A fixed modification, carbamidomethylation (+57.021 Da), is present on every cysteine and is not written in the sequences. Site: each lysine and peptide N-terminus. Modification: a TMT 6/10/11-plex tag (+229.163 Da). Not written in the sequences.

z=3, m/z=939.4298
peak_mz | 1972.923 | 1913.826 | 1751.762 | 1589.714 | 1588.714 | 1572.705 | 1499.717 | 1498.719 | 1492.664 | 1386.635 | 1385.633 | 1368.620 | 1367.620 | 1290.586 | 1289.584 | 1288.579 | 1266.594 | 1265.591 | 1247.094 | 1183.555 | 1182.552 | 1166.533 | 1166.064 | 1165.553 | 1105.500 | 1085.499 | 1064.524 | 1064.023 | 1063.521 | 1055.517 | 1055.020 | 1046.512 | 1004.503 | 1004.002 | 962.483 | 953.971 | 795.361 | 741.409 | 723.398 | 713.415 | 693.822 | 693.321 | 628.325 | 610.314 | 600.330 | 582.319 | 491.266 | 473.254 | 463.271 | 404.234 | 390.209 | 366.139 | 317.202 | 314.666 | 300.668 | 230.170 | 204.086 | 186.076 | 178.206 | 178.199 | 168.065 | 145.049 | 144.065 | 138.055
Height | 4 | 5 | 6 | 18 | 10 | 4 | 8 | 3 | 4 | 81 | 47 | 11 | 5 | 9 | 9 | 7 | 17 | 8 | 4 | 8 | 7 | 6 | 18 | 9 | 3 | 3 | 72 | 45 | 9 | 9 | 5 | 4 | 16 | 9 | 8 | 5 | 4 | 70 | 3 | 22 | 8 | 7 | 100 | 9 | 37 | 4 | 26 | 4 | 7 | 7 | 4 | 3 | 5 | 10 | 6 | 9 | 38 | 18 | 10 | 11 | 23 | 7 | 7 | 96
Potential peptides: no confident match
Neutral mass: 2815.268 Da

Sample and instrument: The sample was taken from Mus musculus. Sample conditions: run type: fraction series; material: liver; genotype: Hlcs floxed; time: 24 h fasted; tmt mix: eGFP-injected control and iCre-injected Hlcs liver knockout; fraction: 15. Protease: trypsin. The measurements used Orbitrap Fusion Lumos as the mass spectrometer and HCD for fragmentation.